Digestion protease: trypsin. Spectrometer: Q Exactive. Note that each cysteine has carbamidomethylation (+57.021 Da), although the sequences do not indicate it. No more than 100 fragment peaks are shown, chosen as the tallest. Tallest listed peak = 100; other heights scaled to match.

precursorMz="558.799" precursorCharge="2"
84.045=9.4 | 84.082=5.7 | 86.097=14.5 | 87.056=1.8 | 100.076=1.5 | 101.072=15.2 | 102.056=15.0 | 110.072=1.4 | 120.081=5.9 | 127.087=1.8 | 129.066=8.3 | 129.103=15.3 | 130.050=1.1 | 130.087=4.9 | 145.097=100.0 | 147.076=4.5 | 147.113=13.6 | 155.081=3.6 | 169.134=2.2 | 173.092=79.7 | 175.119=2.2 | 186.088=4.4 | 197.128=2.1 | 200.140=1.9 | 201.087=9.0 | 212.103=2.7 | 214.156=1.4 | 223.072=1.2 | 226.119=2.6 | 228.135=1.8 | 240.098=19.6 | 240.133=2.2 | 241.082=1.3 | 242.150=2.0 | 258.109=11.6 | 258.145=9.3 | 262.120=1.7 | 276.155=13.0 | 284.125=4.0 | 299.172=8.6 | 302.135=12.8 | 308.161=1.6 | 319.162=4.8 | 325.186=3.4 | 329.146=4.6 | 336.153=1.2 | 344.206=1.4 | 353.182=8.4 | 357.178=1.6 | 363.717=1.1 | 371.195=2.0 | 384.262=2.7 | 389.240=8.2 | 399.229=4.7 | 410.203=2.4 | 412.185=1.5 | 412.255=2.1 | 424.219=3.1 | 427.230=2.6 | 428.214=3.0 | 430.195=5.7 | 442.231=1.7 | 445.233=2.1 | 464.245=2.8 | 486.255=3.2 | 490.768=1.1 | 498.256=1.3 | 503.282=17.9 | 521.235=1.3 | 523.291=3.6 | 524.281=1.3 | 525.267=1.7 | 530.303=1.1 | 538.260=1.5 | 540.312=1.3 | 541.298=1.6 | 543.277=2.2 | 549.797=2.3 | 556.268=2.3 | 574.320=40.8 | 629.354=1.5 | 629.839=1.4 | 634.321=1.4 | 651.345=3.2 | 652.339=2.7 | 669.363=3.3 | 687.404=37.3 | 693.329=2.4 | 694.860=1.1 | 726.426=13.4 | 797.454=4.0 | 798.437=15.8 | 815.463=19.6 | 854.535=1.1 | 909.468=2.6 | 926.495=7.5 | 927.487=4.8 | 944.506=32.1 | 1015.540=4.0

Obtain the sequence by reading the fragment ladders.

The precursor, m/z 558.799 with charge state 2+, has neutral mass 1115.583 Da.

Start at 19.018 (water plus a proton) and follow the y series from the C-terminus:
y1 147.113: +128.095 = K
y2 276.155: +129.042 = E
y3 389.240: +113.085 = L/I
y4 503.282: +114.042 = N
y5 574.320: +71.038 = A
y6 687.404: +113.084 = L/I
y7 815.463: +128.059 = Q
y8 944.506: +129.043 = E
y9 1015.540: +71.034 = A
Subtract the last y ion from the whole peptide (MH+): 101.05 = T

We read the b series from the N-terminus, starting from a proton (1.007):
b2 173.092: +172.085 = tentatively A + T, order unknown
b3 302.135: +129.043 = E
b4 430.195: +128.060 = Q
b5 543.277: +113.082 = L/I

The sequence assigned to this spectrum is TAEQLANIEK, and its computed mass is 1115.582 Da. Telling L from I takes more than these masses.

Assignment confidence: secure
Identified fragments:
145.097	a2
173.092	b2
574.320	y5
687.404	y6
944.506	y8
240.098	internal EQ-H2O
815.463	y7
503.282	y4
798.437	y7-NH3
129.103	y1-H2O
101.072	immonium Q
102.056	immonium E
86.097	immonium L/I
147.113	y1
276.155	y2
302.135	b3
258.109	internal EQ
84.045	immonium E-H2O
258.145	y2-H2O
201.087	internal AE
299.172	internal LAN
353.182	internal EQL-H2O
389.240	y3
926.495	y8-H2O
84.082	immonium K-NH3
430.195	b4
130.087	y1-NH3
927.487	y8-NH3
399.229	y7-H2O++
329.146	internal AEQ
186.088	internal AN
797.454	y7-H2O
284.125	b3-H2O
1015.540	y9
155.081	b2-H2O
486.255	y4-NH3
428.214	internal ANIE
464.245	y8-NH3++
427.230	internal QLAN
549.797	parent-H2O++
543.277	b5
412.255	internal LANI
371.195	internal EQL
242.150	internal QL
200.140	internal NI-CO
87.056	immonium N
228.135	internal NI
442.231	internal AEQL
525.267	b5-H2O
357.178	internal NIE
412.185	b4-H2O
344.206	y6++
214.156	internal QL-CO